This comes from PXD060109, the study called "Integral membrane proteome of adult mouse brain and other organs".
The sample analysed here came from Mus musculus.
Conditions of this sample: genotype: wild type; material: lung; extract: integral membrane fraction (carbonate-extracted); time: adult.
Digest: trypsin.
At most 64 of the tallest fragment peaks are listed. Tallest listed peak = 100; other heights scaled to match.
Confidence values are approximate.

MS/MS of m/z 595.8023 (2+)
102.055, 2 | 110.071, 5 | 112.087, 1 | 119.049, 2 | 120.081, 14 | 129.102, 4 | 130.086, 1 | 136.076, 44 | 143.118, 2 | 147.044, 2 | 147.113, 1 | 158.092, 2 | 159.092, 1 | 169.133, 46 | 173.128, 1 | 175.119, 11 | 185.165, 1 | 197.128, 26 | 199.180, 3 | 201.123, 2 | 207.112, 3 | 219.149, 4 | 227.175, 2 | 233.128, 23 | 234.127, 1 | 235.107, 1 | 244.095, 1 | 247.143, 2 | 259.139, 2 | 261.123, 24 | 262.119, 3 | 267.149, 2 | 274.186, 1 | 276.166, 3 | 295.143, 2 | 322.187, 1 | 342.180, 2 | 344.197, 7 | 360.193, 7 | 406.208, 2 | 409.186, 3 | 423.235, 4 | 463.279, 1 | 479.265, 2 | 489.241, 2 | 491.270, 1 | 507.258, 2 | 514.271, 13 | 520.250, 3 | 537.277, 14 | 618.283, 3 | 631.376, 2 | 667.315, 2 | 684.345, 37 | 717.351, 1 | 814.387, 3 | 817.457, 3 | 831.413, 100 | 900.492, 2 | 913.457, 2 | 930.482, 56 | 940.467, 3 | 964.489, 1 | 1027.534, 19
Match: YPVFFNFTR [99%]
Modified residues: none; Theoretical neutral mass: 1189.5920 Da; Mass error: -1.7 ppm; Protein match: Cytochrome P450 2F2 (Cyp2f2, P33267); Cleavage: one end was not made by the enzyme; Order not shown by the fragments: none
Peak assignments:
102.055, 2 n/a | 110.071, 5 n/a | 112.087, 1 imm(R-NH3) | 119.049, 2 n/a | 120.081, 14 imm(F) | 129.102, 4 n/a | 130.086, 1 n/a | 136.076, 44 imm(Y) | 143.118, 2 n/a | 147.044, 2 n/a | 147.113, 1 n/a | 158.092, 2 y1-NH3 | 159.092, 1 n/a | 169.133, 46 internal-PV-CO | 173.128, 1 n/a | 175.119, 11 y1 | 185.165, 1 n/a | 197.128, 26 internal-PV | 199.180, 3 n/a | 201.123, 2 n/a | 207.112, 3 n/a | 219.149, 4 internal-VF-CO | 227.175, 2 n/a | 233.128, 23 a2 | 234.127, 1 n/a | 235.107, 1 n/a | 244.095, 1 n/a | 247.143, 2 internal-VF | 259.139, 2 y2-NH3 | 261.123, 24 b2 | 262.119, 3 internal-FN | 267.149, 2 internal-FF-CO | 274.186, 1 n/a | 276.166, 3 y2 | 295.143, 2 internal-FF | 322.187, 1 n/a | 342.180, 2 b3-H2O | 344.197, 7 internal-PVF | 360.193, 7 b3 | 406.208, 2 y3-NH3 | 409.186, 3 internal-FFN | 423.235, 4 y3 | 463.279, 1 n/a | 479.265, 2 a4 | 489.241, 2 n/a | 491.270, 1 n/a | 507.258, 2 b4 | 514.271, 13 y8^2 | 520.250, 3 y4-NH3 | 537.277, 14 y4 | 618.283, 3 n/a | 631.376, 2 n/a | 667.315, 2 y5-NH3 | 684.345, 37 y5 | 717.351, 1 n/a | 814.387, 3 y6-NH3 | 817.457, 3 n/a | 831.413, 100 y6 | 900.492, 2 n/a | 913.457, 2 y7-NH3 | 930.482, 56 y7 | 940.467, 3 n/a | 964.489, 1 n/a | 1027.534, 19 y8